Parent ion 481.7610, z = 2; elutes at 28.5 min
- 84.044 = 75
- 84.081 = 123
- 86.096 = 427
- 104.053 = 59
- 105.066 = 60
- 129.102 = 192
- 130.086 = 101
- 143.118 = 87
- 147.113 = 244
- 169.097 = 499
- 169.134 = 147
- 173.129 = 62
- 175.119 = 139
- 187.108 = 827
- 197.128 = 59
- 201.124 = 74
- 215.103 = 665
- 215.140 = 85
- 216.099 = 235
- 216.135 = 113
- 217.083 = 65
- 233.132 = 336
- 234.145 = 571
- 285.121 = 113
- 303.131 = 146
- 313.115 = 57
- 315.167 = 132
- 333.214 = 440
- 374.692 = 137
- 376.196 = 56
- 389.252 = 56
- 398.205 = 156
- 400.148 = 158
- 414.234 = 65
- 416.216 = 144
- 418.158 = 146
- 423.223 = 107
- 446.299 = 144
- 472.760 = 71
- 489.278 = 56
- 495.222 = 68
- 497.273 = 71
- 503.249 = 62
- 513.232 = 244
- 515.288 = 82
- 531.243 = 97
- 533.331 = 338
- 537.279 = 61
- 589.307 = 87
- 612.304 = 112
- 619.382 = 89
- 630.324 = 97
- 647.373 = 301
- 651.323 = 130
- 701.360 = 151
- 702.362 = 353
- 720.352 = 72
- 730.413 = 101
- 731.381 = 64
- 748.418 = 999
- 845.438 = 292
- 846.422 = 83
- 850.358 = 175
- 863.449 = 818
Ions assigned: 147.113 (y1) | 234.145 (y2) | 333.214 (y3) | 446.299 (y4) | 533.331 (y5) | 647.373 (y6) | 748.418 (y7) | 863.449 (y8) | 215.103 (b2) | 129.102 (y1-H2O) | 130.086 (y1-NH3) | 216.135 (y2-H2O) | 215.140 (y4-NH3++) | 730.413 (y7-H2O) | 845.438 (y8-H2O) | 846.422 (y8-NH3) | 423.223 (y8-H2O++) | 612.304 (b6-H2O) | 187.108 (a2) | 472.760 (p-H2O++) | 173.129 (internal SL-CO) | 201.124 (internal SL) | 216.099 (internal TN) | 217.083 (internal DT) | 285.121 (internal TNS-H2O) | 303.131 (internal TNS) | 315.167 (internal NSL) | 414.234 (internal NSLV) | 416.216 (internal TNSL) | 418.158 (internal DTNS) | 84.081 (immonium K-NH3) | 86.096 (immonium L/I)
Suggested sequence: VDTNSLVSK
Conf.: 0.99
Close rivals: none found
Precursor error: -0.6 ppm; Explained intensity: 67%; Backbone bonds with an ion: 8 of 8; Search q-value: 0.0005; Neutral mass: 961.507 Da; Residues whose order the peaks leave open: none

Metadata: The sample analysed here came from Arabidopsis thaliana. Conditions of this sample: genotype: DCS3 overexpression (HA tag); treatment: immunoprecipitation bait DCS3 (HA tag). Digestion was done with trypsin. Measured on Orbitrap Fusion (HCD).